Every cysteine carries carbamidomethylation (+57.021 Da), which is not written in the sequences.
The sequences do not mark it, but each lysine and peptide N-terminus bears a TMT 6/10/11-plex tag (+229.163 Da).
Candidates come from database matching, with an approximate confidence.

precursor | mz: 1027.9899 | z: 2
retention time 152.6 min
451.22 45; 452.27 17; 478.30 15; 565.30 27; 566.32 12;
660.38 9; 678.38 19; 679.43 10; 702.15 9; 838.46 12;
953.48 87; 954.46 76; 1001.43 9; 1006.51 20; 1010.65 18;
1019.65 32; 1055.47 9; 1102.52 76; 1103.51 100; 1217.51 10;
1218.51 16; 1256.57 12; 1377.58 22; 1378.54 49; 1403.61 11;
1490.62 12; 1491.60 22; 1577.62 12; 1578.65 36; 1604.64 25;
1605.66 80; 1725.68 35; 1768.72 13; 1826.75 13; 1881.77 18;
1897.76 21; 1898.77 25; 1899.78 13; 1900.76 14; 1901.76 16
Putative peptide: TFSICDTSNFSDYIR
Estimated probability: 99%
PTMs: only the fixed ones | Theoretical neutral mass: 2053.9618 Da | Precursor error: +1.7 ppm | Matched intensity: 39% | Cleavages seen: 8 of 14 | Source protein: Ubiquitin-like modifier-activating enzyme 1 (UBA1, P22314) | Location: 274-288 | Taxon: Homo sapiens | Specificity: one end was not made by the enzyme | Order not fixed by the main ion series: T1-F2, S8-S11, Y13-R15
Ion assignments: y(3) +YIR (451.22); y(4) +D (566.32); y(8) (1001.43); y(9) +T (1102.52); y(10) +D (1217.51); y(11) +C (1377.58); y(12) +I (1490.62); y(13) +S (1577.62); b(2) +TF (478.30); b(3) +S (565.30); b(4) +I (678.38); b(5) +C (838.46); b(6) +D (953.48); b(12) (1604.64); b(4)-H2O (660.38); y(3) 13C (452.27); b(4) 13C (679.43)

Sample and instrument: Organism of origin: Homo sapiens. Experimental condition: run type: fraction series; strain: Jurkat; material: cells; health: T-cell acute lymphoblastic leukemia cell line; time: 4 hours; tmt channels: vehicle (DMSO) x3, ALV1 1 µM, ALV2 1 µM; fraction: 5. Protease used: trypsin. Instrument: Orbitrap Fusion Lumos, CID. Low-resolution MS/MS; allow 0.5 m/z on fragment masses.